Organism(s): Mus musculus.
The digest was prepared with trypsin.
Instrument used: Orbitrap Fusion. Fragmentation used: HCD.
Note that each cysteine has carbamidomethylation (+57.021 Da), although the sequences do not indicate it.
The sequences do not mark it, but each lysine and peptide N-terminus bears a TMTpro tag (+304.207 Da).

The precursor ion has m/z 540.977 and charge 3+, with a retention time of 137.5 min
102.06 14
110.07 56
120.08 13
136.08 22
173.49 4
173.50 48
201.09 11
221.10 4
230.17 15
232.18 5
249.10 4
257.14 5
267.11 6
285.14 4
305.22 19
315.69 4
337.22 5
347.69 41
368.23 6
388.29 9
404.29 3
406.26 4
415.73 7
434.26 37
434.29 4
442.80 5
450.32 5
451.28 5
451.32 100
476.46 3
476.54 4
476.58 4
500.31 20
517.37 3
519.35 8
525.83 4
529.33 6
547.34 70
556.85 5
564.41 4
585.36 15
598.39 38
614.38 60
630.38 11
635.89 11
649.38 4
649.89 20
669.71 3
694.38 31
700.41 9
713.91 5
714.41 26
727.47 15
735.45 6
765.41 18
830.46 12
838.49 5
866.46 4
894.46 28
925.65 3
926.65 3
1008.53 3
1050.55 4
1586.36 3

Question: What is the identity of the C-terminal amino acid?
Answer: K, lysine.

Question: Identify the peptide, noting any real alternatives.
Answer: EIM[Oxidation]AEIYK (secure, 99%)

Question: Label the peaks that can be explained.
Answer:
ion	m/z
imm(E)	102.06
imm(Y)	136.08
int(AE)	201.09
tag ion	305.22
a1	406.26
b1	434.26
y1-17	434.29
y1	451.32
a2	519.35
b2-18	529.33
b2	547.34
y2	614.38
b3-64	630.38
b3	694.38
y3	727.47
b4	765.41
b5-64	830.46
a5	866.46
b5	894.46